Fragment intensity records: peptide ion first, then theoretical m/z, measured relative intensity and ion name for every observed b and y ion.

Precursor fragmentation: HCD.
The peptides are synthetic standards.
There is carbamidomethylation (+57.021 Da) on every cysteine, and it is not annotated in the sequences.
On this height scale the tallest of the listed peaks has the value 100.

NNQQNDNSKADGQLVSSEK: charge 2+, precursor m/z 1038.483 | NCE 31
450.219; 100.0 = y4 | 1033.516; 38.1 = y10 | 847.452; 35.7 = y8 | 363.187; 31.0 = y3 | 962.479; 28.6 = y9 | 357.152; 26.2 = b3
229.093; 23.8 = b2 | 549.288; 23.8 = y5 | 662.372; 21.4 = y6 | 1591.756; 19.0 = y15 | 1362.686; 16.7 = y13 | 276.155; 14.3 = y2
1229.514; 14.3 = b11 | 1248.643; 14.3 = y12 | 147.113; 11.9 = y1 | 485.210; 11.9 = b4 | 981.462; 11.9 = y18^2+ | 1477.713; 11.9 = y14
1626.747; 11.9 = b15 | 1161.611; 7.1 = y11 | 714.280; 4.8 = b6 | 924.440; 4.8 = y17^2+ | 1114.487; 4.8 = b10 | 1414.594; 4.8 = b13

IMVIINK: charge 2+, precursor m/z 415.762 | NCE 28
586.392; 100.0 = y5 | 717.433; 53.0 = y6 | 245.132; 36.0 = b2 | 261.156; 35.0 = y2 | 374.240; 30.0 = y3 | 487.324; 26.0 = y4
344.200; 14.0 = b3 | 147.113; 5.0 = y1 | 457.284; 3.0 = b4 | 293.700; 2.0 = y5^2+ | 359.220; 2.0 = y6^2+

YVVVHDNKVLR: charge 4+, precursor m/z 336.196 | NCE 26
441.251; 100.0 = y7^2+ | 490.785; 89.0 = y8^2+ | 540.320; 39.0 = y9^2+ | 288.203; 32.0 = y2 | 744.436; 28.0 = y6 | 387.271; 24.0 = y3
315.208; 21.0 = y5^2+ | 360.549; 16.0 = y9^3+ | 327.526; 15.0 = y8^3+ | 393.572; 15.0 = y10^3+ | 175.119; 12.0 = y1 | 629.409; 9.0 = y5
263.139; 6.0 = b2 | 372.722; 6.0 = y6^2+ | 294.503; 5.0 = y7^3+ | 515.366; 5.0 = y4 | 881.495; 5.0 = y7 | 258.187; 2.0 = y4^2+
357.184; 2.0 = b6^2+

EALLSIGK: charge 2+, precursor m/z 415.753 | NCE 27
404.250; 100.0 = y4 | 517.334; 56.0 = y5 | 204.134; 40.0 = y2 | 630.419; 25.0 = y6 | 317.218; 17.0 = y3 | 201.087; 12.0 = b2
147.113; 5.0 = y1 | 315.713; 5.0 = y6^2+ | 701.456; 4.0 = y7 | 259.171; 3.0 = y5^2+ | 314.171; 3.0 = b3

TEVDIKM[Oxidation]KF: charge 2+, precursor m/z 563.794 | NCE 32
231.098; 100.0 = b2 | 896.491; 32.0 = y7 | 797.423; 30.0 = y6 | 448.749; 24.0 = y7^2+ | 166.086; 23.0 = y1 | 682.396; 22.0 = y5
569.312; 18.0 = y4 | 445.193; 12.0 = b4 | 294.181; 8.0 = y2 | 481.255; 8.0 = b8^2+ | 513.270; 8.0 = y8^2+ | 399.215; 7.0 = y6^2+
330.166; 6.0 = b3 | 417.207; 6.0 = b7^2+ | 341.701; 4.0 = y5^2+ | 558.277; 3.0 = b5 | 961.502; 3.0 = b8

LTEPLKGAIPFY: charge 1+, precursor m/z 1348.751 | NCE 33
923.556; 100.0 = b9 | 810.472; 99.0 = b8 | 739.435; 17.0 = b7 | 441.234; 13.0 = b4 | 554.318; 13.0 = b5 | 795.440; 12.0 = y7
682.413; 11.0 = b6 | 1005.577; 9.0 = y9 | 344.182; 7.0 = b3 | 426.202; 6.0 = y3 | 215.139; 4.0 = b2 | 539.286; 3.0 = y4
1020.609; 3.0 = b10 | 329.150; 2.0 = y2 | 1167.677; 2.0 = b11

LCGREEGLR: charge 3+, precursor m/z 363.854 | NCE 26
488.735; 100.0 = y8^2+ | 408.720; 31.0 = y7^2+ | 175.119; 4.0 = y1 | 345.224; 3.0 = y3 | 474.267; 2.0 = y4 | 603.310; 2.0 = y5
802.351; 2.0 = b7